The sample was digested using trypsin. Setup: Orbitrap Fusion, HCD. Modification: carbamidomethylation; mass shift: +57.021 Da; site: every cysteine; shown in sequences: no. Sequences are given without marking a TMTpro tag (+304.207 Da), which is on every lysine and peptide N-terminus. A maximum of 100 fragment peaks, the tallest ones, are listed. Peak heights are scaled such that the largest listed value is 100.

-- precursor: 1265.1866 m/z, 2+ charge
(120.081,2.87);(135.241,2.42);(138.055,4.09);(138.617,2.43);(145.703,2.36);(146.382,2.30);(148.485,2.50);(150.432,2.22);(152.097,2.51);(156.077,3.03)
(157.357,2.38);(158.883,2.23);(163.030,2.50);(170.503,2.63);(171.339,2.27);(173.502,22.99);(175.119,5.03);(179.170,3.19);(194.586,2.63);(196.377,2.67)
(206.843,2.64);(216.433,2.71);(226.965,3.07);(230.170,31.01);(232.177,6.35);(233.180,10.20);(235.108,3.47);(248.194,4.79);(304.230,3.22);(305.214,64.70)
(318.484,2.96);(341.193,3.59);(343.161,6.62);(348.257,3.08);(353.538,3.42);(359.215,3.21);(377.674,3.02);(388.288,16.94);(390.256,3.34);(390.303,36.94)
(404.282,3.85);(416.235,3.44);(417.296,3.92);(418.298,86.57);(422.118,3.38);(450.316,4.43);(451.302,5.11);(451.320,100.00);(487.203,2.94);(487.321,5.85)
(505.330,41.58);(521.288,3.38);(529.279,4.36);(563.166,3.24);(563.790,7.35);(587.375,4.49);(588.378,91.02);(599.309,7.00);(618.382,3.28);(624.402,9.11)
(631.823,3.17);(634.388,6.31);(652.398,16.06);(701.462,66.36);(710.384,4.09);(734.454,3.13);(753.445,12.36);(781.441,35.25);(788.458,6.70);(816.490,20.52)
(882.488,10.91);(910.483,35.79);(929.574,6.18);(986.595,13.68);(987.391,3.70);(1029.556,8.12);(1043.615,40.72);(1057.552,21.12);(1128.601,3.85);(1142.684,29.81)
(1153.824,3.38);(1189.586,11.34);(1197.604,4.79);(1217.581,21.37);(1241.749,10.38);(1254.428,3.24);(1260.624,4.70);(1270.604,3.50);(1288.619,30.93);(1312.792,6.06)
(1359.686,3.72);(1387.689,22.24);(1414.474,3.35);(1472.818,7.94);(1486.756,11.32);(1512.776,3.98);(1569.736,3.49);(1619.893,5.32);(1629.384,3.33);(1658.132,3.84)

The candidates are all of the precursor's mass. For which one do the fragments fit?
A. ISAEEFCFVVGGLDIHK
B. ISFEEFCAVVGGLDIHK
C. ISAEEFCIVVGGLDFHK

ISFEEFCAVVGGLDIHK, listed as B. Matched b and y ions by option: 14 for A, 22 for B and 4 for C.

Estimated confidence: 0.99
Peak assignments: [(451.320, "y1"), (588.378, "y2"), (418.298, "b1"), (701.462, "y3"), (305.214, "tag ion"), (505.330, "b2"), (1043.615, "y7"), (390.303, "a1"), (910.483, "b5"), (781.441, "b4"), (1288.619, "b8"), (1142.684, "y8"), (1387.689, "b9"), (1217.581, "b7"), (1057.552, "b6"), (816.490, "y4"), (652.398, "b3"), (986.595, "y6"), (753.445, "a4"), (1189.586, "a7"), (1486.756, "b10"), (882.488, "a5"), (1241.749, "y9"), (624.402, "a3"), (1029.556, "a6"), (1472.818, "y11"), (343.161, "internal GGLD"), (634.388, "b3-H2O"), (929.574, "y5"), (1312.792, "y10"), (487.321, "b2-H2O"), (1619.893, "y12"), (1260.624, "a8"), (1359.686, "a9"), (1270.604, "b8-H2O"), (235.108, "internal SF"), (120.081, "imm F")]